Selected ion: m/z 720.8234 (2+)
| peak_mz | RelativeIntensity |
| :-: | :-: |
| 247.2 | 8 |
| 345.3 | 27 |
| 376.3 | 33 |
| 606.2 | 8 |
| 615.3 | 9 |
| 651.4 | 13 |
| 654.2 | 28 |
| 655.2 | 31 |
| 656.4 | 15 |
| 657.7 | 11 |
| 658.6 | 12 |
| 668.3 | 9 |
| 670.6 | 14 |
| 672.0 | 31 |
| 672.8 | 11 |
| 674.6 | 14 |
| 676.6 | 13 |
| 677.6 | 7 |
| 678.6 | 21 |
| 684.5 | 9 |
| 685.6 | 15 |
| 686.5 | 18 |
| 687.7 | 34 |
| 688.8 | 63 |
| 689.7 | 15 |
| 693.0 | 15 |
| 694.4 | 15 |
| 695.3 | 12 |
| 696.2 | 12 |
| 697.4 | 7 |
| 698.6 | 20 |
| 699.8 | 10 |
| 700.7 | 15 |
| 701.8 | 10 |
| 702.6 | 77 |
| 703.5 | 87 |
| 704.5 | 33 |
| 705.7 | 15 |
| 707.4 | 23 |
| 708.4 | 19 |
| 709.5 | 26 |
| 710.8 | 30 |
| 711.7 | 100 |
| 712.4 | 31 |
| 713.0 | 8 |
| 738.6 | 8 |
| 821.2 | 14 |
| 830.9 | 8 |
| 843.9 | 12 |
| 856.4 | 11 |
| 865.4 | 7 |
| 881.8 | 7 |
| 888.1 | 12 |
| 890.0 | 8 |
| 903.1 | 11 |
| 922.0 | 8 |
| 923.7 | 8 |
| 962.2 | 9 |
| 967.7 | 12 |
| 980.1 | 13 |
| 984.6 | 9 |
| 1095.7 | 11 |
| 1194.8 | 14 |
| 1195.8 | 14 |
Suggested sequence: VM(+15.99)VQEDATDMASK (confidence 0.65); alternatively VMVQEDATDM(+15.99)ASK (confidence 0.25)
The peaks do not settle the modification site.
Precursor neutral mass: 1439.632 Da
Peak annotations for the leading candidate: 1095.7 y10 | 1194.8 y11 | 247.2 b2 | 711.7 precursor-H2O++

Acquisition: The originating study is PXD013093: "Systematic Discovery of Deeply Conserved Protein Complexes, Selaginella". Derived from Selaginella moellendorffii. Native extract in Tris/NaCl/NP40 buffer; SEC or triple-column ion exchange (PolyWax, PolyWax, PolyCAT) HPLC fractionation; SP3 or ultrafiltration buffer exchange, reduction/alkylation, trypsin digest, C18 desalting; 75 min data-dependent LC-MS/MS on Orbitrap Fusion/Lumos. Conditions of this sample: run type: fraction series; material: green tissue; extract: native protein extract, size exclusion chromatography; fraction: SEC fraction 05. Peptides were produced with trypsin as the protease. MS used: Orbitrap Fusion Lumos. Fragment tolerance: 0.5 m/z.